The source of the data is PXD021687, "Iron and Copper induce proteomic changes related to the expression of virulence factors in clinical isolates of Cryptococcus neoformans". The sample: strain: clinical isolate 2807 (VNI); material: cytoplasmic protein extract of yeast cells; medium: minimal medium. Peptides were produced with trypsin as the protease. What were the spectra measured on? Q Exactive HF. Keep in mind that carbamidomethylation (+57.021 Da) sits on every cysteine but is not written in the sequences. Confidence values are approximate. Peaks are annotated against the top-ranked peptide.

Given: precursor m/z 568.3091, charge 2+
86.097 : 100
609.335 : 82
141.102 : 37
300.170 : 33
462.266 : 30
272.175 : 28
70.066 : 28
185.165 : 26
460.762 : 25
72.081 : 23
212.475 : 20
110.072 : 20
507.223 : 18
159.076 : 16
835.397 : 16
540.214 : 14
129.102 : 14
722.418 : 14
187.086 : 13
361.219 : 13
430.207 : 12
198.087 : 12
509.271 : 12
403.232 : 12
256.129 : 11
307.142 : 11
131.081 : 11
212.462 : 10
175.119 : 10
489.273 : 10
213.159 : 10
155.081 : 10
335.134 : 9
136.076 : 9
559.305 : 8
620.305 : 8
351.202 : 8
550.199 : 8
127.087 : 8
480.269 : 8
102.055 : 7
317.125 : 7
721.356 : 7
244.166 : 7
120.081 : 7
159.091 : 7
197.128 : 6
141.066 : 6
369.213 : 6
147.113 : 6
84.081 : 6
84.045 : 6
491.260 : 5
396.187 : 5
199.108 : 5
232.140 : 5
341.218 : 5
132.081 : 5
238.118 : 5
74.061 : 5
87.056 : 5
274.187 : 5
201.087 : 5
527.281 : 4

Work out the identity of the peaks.
175.119 -> y1 +R; 274.187 -> y2 +V; 361.219 -> y3 +S; 462.266 -> y4 +T; 609.335 -> y5 +F; 722.418 -> y6 +L; 460.762 -> y8^2 +PT; 489.273 -> y9^2 +G; 159.076 -> b2 +GT; 527.281 -> b6; 403.232 -> y7-H2O^2; 480.269 -> y9-H2O^2; 141.066 -> b2-H2O; 198.087 -> b3-H2O; 396.187 -> b5-H2O; 509.271 -> b6-H2O; 131.081 -> a2; 559.305 -> precursor-H2O^2; 127.087 -> internal GP-CO; 155.081 -> internal GP; 199.108 -> internal PT; 238.118 -> internal TGP-H2O; 256.129 -> internal TGP; 369.213 -> internal GPTL; 70.066 -> imm(P); 72.081 -> imm(V); 74.061 -> imm(T); 86.097 -> imm(L/I); 120.081 -> imm(F)

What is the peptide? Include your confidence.
#1 GTGPTLFTSVR: confident, 99%

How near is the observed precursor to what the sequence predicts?
Calc. m/z 568.3089, error +0.3 ppm.

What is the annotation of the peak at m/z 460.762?
The annotation at m/z 460.762 is y8^2, which stands for the last 8 residues (PTLFTSVR), charge 2+.